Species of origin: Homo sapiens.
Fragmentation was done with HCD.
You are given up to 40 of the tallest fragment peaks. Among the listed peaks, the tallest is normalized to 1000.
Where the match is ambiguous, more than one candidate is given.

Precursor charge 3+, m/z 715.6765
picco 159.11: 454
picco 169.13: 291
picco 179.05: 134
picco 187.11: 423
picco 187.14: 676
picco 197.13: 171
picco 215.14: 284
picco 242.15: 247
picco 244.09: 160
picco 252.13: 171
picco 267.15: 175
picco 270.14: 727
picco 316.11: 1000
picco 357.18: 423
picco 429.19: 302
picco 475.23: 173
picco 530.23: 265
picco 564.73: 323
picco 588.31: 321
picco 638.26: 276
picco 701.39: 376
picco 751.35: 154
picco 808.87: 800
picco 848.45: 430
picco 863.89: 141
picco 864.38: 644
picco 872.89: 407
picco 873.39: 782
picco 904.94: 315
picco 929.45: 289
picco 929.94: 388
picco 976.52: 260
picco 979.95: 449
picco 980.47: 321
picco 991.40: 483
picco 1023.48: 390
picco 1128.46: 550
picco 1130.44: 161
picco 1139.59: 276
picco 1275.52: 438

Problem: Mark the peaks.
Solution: {"a2": 159.11, "y1": 179.05, "b2": 187.11, "internal-TL-CO": 187.14, "internal-TL-H2O": 197.13, "internal-TL": 215.14, "internal-LQ": 242.15, "internal-QD": 244.09, "b3-H2O": 270.14, "y2": 316.11, "internal-LQD": 357.18, "y3": 429.19, "y4": 530.23, "y9^2": 564.73, "y10^2": 638.26, "y12^2": 751.35, "y13^2": 808.87, "y14-H2O^2": 863.89, "y14-NH3^2": 864.38, "y14^2": 872.89, "y14^2 iso1": 873.39, "y15^2": 929.45, "y16^2": 979.95, "y8": 991.40, "y17^2": 1023.48, "y9": 1128.46, "y10": 1275.52}

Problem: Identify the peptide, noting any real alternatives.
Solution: VSTLQDLLFHSDC(cam)VTLHC(cam)
Estimated confidence: 0.99

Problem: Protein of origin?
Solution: C-terminal-binding protein 1 (CTBP1, Q13363), residues 220 to 237.